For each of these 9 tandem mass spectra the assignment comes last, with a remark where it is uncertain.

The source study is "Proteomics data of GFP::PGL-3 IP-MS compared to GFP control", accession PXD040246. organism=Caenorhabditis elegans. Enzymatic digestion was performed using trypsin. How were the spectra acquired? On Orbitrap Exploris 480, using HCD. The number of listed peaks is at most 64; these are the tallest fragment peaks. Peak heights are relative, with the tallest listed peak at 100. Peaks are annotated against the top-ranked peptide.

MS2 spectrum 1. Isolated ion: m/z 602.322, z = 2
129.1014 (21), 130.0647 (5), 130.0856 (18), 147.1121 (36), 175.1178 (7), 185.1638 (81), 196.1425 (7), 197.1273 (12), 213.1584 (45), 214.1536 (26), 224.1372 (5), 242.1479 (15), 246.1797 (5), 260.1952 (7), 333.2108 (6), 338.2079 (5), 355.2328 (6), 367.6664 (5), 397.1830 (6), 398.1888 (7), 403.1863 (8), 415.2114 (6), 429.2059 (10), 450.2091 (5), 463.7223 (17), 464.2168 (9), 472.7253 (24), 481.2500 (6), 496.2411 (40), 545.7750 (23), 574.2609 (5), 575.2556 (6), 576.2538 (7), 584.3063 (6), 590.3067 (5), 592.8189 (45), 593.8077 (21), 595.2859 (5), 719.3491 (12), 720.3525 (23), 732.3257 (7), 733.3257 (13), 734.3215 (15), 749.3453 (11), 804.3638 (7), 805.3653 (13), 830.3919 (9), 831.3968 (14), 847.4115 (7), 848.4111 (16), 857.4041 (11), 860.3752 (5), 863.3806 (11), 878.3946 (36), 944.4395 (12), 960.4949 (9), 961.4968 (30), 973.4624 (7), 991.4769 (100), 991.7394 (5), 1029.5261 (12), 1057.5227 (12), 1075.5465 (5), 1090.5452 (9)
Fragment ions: 147.1121 (y1), 260.1952 (y2), 749.3453 (y6), 878.3946 (y7), 991.4769 (y8), 496.2411 (y8^2), 1090.5452 (y9), 545.7750 (y9^2), 213.1584 (b2), 720.3525 (b6), 857.4041 (b7), 429.2059 (b7^2), 944.4395 (b8), 472.7253 (b8^2), 1057.5227 (b9), 129.1014 (y1-H2O), 130.0856 (y1-NH3), 732.3257 (y6-NH3), 860.3752 (y7-H2O), 973.4624 (y8-H2O), 463.7223 (b8-H2O^2), 185.1638 (a2), 1029.5261 (a9), 593.8077 (parent-NH3^2)
Call: LVLEENHSIK + a sodium ion in place of a proton (+21.982 Da) (site open), probability 90%

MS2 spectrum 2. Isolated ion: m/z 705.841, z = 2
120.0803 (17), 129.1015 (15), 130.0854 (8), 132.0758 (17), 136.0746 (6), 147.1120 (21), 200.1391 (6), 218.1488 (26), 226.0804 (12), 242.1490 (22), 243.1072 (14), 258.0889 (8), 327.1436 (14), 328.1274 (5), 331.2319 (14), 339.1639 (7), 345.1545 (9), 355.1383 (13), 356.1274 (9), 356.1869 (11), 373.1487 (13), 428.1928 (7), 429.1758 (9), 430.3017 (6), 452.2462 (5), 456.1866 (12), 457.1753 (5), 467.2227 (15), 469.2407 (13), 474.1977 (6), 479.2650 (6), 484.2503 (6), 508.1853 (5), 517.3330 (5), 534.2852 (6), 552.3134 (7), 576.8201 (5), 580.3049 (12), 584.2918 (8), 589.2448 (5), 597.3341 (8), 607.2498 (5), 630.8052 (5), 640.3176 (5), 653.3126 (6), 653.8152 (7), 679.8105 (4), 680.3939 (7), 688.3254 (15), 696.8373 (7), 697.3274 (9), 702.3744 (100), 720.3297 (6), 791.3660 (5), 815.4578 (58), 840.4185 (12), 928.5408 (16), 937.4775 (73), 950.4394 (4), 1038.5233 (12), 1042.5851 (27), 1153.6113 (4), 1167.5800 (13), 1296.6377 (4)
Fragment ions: 147.1120 (y1), 218.1488 (y2), 331.2319 (y3), 430.3017 (y4), 517.3330 (y5), 680.3939 (y6), 840.4185 (y7), 937.4775 (y8), 469.2407 (y8^2), 1038.5233 (y9), 226.0804 (b2), 373.1487 (b3), 474.1977 (b4), 129.1015 (y1-H2O), 130.0854 (y1-NH3), 200.1391 (y2-H2O), 1167.5800 (y10-H2O), 584.2918 (y10-H2O^2), 355.1383 (b3-H2O), 456.1866 (b4-H2O), 345.1545 (a3), 696.8373 (parent-H2O^2), 697.3274 (parent-NH3^2), 258.0889 (internal PC[Carbamidomethyl]), 508.1853 (internal PC[Carbamidomethyl]YS), 607.2498 (internal PC[Carbamidomethyl]YSV), 720.3297 (internal PC[Carbamidomethyl]YSVL), 120.0803 (immonium F), 136.0746 (immonium Y)
Call: N[Ammonia-loss]QFTPC[Carbamidomethyl]YSVLAK, probability 35%; NQ[Ammonia-loss]FTPC[Carbamidomethyl]YSVLAK, probability 25%; something unlisted, probability 40%
The site of the modification is ambiguous.

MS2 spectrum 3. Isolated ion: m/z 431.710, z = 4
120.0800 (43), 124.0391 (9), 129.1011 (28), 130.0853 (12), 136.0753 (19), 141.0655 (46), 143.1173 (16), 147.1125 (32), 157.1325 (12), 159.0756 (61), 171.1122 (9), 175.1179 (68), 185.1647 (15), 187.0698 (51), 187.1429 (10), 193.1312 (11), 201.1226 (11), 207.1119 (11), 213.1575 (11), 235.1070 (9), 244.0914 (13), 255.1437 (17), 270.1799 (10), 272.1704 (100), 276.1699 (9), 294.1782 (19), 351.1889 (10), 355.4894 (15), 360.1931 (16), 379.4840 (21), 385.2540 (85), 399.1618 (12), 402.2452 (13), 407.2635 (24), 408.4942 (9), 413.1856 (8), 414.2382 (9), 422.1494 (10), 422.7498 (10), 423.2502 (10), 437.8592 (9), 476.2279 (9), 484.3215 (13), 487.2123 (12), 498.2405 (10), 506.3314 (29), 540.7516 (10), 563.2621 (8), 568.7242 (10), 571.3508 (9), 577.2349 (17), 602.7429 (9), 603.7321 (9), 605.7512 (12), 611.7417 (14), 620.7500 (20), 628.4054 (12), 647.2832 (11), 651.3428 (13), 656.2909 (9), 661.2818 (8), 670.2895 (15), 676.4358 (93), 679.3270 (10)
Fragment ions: 175.1179 (y1), 272.1704 (y2), 385.2540 (y3), 193.1312 (y3^2), 484.3215 (y4), 571.3508 (y5), 413.1856 (y7^2), 498.2405 (y9^2), 487.2123 (b5), 577.2349 (b11^2), 620.7500 (b12^2), 670.2895 (b13^2), 255.1437 (y2-NH3), 235.1070 (b5-H2O^2), 568.7242 (b11-NH3^2), 611.7417 (b12-H2O^2), 661.2818 (b13-H2O^2)
Call: KGDGEIEGLTDSVLPR and a calcium ion in place of two protons (+37.947 Da), position not fixed by the fragments, probability 90%
Protein: Small ribosomal subunit protein eS6 (rps-6, Q9NEN6)
Species: Caenorhabditis elegans

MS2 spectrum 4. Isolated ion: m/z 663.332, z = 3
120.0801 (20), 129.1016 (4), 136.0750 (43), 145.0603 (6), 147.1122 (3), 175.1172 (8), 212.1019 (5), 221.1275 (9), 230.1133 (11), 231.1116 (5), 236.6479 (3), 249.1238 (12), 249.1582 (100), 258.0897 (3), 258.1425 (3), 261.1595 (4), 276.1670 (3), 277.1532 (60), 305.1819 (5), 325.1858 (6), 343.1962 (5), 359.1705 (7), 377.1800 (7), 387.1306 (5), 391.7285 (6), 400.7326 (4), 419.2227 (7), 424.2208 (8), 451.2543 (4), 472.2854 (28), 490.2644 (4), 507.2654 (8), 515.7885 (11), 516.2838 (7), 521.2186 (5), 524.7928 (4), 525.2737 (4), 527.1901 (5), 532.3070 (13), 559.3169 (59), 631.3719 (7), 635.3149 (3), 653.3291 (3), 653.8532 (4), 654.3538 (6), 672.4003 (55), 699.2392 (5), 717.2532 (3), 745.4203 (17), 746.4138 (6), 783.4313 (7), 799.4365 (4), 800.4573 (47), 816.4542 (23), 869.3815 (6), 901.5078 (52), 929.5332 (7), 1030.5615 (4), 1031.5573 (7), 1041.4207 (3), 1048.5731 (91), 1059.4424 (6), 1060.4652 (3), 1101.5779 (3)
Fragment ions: 147.1122 (y1), 305.1819 (y3), 419.2227 (y4), 532.3070 (y5), 631.3719 (y6), 745.4203 (y7), 816.4542 (y8), 929.5332 (y9), 1101.5779 (y10), 230.1133 (b2), 343.1962 (b3), 1059.4424 (b9), 129.1016 (y1-H2O), 258.1425 (y5-NH3^2), 799.4365 (y8-NH3), 212.1019 (b2-H2O), 325.1858 (b3-H2O), 869.3815 (b8-H2O), 1041.4207 (b9-H2O)
Call: QTIPC[Carbamidomethyl]EGTD[Carbamidomethyl]LANVLNSAK, probability 70%; something unlisted, probability 30%

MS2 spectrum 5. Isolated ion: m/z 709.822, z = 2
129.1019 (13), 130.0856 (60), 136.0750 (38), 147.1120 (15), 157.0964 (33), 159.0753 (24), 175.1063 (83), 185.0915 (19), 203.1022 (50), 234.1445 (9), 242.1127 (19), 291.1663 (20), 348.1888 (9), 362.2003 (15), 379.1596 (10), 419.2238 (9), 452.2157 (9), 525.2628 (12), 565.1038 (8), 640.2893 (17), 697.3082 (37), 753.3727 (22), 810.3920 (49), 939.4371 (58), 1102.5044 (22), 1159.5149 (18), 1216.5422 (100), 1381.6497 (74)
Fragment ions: 147.1120 (y1), 234.1445 (y2), 291.1663 (y3), 362.2003 (y4), 525.2628 (y5), 640.2893 (y6), 753.3727 (y7), 939.4371 (y8), 1102.5044 (y9), 1159.5149 (y10), 1216.5422 (y11), 203.1022 (b2), 129.1019 (y1-H2O), 130.0856 (y1-NH3), 185.0915 (b2-H2O), 242.1127 (b3-H2O), 175.1063 (a2), 159.0753 (internal TG), 379.1596 (internal TGGY), 136.0750 (immonium Y)
Call: TTGGYE[Carbamidomethyl]IDYAGSK, probability 20%; TTGGYEID[Carbamidomethyl]YAGSK, probability 15%; something unlisted, probability 65%
The site of the modification is ambiguous.

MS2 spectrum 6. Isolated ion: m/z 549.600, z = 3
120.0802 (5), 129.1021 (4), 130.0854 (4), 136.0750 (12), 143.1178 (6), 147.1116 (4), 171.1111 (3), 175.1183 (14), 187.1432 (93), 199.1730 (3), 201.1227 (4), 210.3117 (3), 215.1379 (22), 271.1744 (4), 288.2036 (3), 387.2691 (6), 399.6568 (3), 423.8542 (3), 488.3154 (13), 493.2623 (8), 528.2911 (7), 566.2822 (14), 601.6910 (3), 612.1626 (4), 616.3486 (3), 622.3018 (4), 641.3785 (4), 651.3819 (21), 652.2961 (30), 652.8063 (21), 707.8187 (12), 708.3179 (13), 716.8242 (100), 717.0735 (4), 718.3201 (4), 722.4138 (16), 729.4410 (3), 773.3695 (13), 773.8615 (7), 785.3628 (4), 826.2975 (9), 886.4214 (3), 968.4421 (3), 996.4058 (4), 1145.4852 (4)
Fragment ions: 175.1183 (y1), 288.2036 (y2), 387.2691 (y3), 488.3154 (y4), 651.3819 (y5), 722.4138 (y6), 652.2961 (y11^2), 716.8242 (y12^2), 773.3695 (y13^2), 215.1379 (b2), 826.2975 (b7), 996.4058 (b9), 271.1744 (y2-NH3), 707.8187 (y12-H2O^2), 708.3179 (y12-NH3^2), 187.1432 (a2), 143.1178 (internal VA-CO), 171.1111 (internal VA), 201.1227 (internal TV), 136.0750 (immonium Y)
Call: TLEGDC[Carbamidomethyl]QVAYTVIR and a sodium ion in place of a proton (+21.982 Da), position not fixed by the fragments, probability 90%

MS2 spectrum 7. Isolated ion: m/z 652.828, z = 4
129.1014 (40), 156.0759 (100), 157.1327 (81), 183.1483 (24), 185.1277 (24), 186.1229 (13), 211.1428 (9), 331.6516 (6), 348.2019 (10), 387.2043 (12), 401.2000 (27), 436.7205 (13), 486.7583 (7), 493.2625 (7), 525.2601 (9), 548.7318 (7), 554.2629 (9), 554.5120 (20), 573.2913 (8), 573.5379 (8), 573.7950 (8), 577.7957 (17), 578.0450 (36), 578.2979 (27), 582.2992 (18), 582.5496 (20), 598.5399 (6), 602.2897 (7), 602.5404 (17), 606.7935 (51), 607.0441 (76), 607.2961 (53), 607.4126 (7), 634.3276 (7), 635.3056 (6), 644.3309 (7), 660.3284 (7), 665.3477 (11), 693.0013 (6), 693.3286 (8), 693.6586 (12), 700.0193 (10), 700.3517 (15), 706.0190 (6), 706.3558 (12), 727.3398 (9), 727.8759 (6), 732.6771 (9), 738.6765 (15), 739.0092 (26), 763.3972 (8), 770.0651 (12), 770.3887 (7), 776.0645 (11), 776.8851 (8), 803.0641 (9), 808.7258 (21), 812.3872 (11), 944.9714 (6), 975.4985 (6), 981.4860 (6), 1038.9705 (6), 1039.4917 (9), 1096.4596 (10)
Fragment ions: 156.0759 (y1), 644.3309 (y6), 1096.4596 (y10), 548.7318 (y10^2), 727.3398 (y13^2), 812.3872 (y15^2), 1038.9705 (y20^2), 693.0013 (y20^3), 738.6765 (y21^3), 808.7258 (y23^3), 606.7935 (y23^4), 185.1277 (b2), 493.2625 (b10^2), 727.8759 (y14-H3PO4^2), 763.3972 (y15-H3PO4^2), 157.1327 (a2), 348.2019 (internal PIH), 607.0441 (y23^4 iso1), 607.2961 (y23^4 iso2), 739.0092 (y21^3 iso1)
Call: ALPIHTSAGHAVTQKPS[Phospho]STTTTGKH, probability 30%; ALPIHTSAGHAVTQKPSS[Phospho]TTTTGKH, probability 25%; ALPIHTSAGHAVTQKPSST[Phospho]TTTGKH, probability 15%; something unlisted, probability 30%
The site of the modification is ambiguous.

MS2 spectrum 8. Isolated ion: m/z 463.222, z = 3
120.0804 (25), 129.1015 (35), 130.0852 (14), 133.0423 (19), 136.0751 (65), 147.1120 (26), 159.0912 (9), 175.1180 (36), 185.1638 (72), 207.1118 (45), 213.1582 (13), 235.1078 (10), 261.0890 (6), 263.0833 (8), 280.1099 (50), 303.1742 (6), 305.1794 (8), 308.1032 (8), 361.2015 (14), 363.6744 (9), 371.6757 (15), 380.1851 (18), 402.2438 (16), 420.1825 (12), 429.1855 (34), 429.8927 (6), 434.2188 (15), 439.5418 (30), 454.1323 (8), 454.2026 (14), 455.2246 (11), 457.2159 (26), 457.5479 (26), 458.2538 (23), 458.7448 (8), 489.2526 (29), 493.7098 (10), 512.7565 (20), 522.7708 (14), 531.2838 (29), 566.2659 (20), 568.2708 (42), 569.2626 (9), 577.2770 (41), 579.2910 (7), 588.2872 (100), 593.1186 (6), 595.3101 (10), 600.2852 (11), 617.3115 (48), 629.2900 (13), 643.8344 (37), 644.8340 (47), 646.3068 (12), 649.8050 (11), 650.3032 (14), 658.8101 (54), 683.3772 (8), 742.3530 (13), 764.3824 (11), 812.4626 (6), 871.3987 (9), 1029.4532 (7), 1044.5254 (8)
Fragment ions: 175.1180 (y1), 402.2438 (y3), 531.2838 (y4), 646.3068 (y5), 577.2770 (y9^2), 658.8101 (y10^2), 439.5418 (y10^3), 235.1078 (b2), 742.3530 (b6), 371.6757 (b6^2), 429.1855 (b7^2), 493.7098 (b8^2), 629.2900 (y5-NH3), 568.2708 (y9-H2O^2), 649.8050 (y10-H2O^2), 650.3032 (y10-NH3^2), 420.1825 (b7-H2O^2), 207.1118 (a2), 457.2159 (parent-H2O^3), 457.5479 (parent-NH3^3), 136.0751 (immonium Y)
Call: AYEVLKDENLR + a calcium ion in place of two protons (+37.947 Da) (site open), probability 90%
Protein: DnaJ homolog subfamily C member 10 (dnj-27, Q9XWE1)
Species: Caenorhabditis elegans

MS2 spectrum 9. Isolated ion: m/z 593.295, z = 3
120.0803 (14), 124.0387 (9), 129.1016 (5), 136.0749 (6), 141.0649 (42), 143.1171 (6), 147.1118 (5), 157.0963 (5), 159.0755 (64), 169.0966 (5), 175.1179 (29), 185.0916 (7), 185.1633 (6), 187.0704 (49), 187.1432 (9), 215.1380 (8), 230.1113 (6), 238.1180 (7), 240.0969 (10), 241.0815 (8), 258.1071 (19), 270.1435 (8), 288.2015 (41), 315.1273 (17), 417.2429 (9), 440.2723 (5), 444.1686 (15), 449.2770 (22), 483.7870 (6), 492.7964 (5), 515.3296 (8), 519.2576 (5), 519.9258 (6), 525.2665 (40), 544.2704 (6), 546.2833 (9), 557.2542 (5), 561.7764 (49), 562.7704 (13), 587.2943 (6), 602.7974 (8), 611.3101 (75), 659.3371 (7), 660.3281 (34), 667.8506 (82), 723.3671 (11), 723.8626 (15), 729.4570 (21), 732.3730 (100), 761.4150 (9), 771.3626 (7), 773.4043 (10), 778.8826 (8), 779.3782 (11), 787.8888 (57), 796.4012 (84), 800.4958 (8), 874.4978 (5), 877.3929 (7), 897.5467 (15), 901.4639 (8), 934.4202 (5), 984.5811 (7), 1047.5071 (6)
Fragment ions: no assignments
Call: none found